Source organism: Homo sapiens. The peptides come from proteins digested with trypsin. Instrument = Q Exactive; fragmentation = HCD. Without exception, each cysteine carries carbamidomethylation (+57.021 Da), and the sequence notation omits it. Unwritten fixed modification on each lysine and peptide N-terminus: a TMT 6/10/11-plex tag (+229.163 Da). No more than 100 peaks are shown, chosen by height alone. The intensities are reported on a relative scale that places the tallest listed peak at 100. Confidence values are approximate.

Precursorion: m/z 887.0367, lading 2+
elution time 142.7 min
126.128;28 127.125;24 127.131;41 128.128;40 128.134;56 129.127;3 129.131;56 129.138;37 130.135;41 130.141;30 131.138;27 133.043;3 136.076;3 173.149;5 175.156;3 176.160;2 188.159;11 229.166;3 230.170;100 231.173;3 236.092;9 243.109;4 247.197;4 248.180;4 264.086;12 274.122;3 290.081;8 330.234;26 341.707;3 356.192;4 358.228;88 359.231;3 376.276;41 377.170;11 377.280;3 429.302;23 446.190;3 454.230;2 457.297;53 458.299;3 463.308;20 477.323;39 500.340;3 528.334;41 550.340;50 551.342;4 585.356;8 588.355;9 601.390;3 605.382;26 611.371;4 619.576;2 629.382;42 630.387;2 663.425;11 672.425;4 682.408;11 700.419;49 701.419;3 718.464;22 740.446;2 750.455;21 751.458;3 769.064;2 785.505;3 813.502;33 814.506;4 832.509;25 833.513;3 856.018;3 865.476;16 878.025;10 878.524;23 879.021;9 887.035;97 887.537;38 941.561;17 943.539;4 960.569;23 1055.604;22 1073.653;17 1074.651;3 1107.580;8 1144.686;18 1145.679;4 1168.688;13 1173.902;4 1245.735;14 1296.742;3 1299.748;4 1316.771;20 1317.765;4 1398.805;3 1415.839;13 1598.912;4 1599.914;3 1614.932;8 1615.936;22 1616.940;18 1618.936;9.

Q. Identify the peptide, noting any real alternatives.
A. QVATALQNLQTK (secure, 99%)

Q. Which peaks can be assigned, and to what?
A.
230.170 → intact tag
887.035 → p++
358.228 → b1
129.131 → reporter ion
128.134 → reporter ion
457.297 → b2
700.419 → b5
629.382 → b4
127.131 → reporter ion
376.276 → y1
528.334 → b3
130.135 → reporter ion
128.128 → reporter ion
477.323 → y2
887.537 → p++ isotope
129.138 → reporter ion
813.502 → b6
130.141 → reporter ion
126.128 → reporter ion
131.138 → reporter ion
330.234 → a1
605.382 → y3
832.509 → y5
127.125 → reporter ion
429.302 → a2
960.569 → y6
878.524 → p-NH3++
1055.604 → b8
718.464 → y4
1316.771 → y10
1144.686 → y8
941.561 → b7
1073.653 → y7
1245.735 → y9
1168.688 → b9
1415.839 → y11
682.408 → b5-H2O
878.025 → p-H2O++
879.021 → p-NH3++ isotope
588.355 → y3-NH3
611.371 → b4-H2O
943.539 → y6-NH3
814.506 → b6 isotope
356.192 → int LQN
1317.765 → y10 isotope
672.425 → a5
243.109 → int QN
1299.748 → y10-NH3
701.419 → b5 isotope
1074.651 → y7 isotope
601.390 → a4
359.231 → b1 isotope
500.340 → a3
1398.805 → y11-NH3
1296.742 → b10
231.173 → intact tag isotope
785.505 → a6
458.299 → b2 isotope
833.513 → y5 isotope
129.127 → reporter ion
377.280 → y1 isotope
630.387 → b4 isotope

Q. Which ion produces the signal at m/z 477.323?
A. Assignment for m/z 477.323: y2, i.e. the last 2 residues (TK), charge 1+.

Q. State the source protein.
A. Vinculin (VCL, P18206), residues 465 to 476.

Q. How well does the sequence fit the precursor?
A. m/z calculated: 887.0354. Resulting error: +1.5 ppm.